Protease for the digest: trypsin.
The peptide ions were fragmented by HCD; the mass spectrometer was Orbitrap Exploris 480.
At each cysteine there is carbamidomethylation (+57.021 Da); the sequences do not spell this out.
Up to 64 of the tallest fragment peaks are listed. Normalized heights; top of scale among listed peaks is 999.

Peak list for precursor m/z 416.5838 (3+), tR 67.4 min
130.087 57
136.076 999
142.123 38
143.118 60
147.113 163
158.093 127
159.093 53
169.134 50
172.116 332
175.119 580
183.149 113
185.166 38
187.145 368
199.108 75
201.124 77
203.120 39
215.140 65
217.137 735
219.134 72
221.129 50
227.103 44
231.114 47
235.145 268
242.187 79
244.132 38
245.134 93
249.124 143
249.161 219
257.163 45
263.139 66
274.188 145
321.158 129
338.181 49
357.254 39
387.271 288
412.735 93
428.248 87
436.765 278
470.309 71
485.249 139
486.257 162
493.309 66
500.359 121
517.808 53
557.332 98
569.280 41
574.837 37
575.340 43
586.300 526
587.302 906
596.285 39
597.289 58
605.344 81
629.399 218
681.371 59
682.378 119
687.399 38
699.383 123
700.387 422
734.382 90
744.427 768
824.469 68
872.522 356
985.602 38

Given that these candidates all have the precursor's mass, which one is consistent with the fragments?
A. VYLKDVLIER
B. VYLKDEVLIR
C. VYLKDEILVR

C

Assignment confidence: 99%
Annotation:
175.119  y1
274.188  y2
387.271  y3
500.359  y4
629.399  y5
744.427  y6
872.522  y7
436.765  y7++
985.602  y8
493.309  y8++
574.837  y9++
263.139  b2
158.093  y1-NH3
257.163  y2-NH3
428.248  y7-NH3++
235.145  a2
242.187  internal LK
244.132  internal KD
486.257  internal LKDE
136.076  Y immonium
575.340  y9++ iso1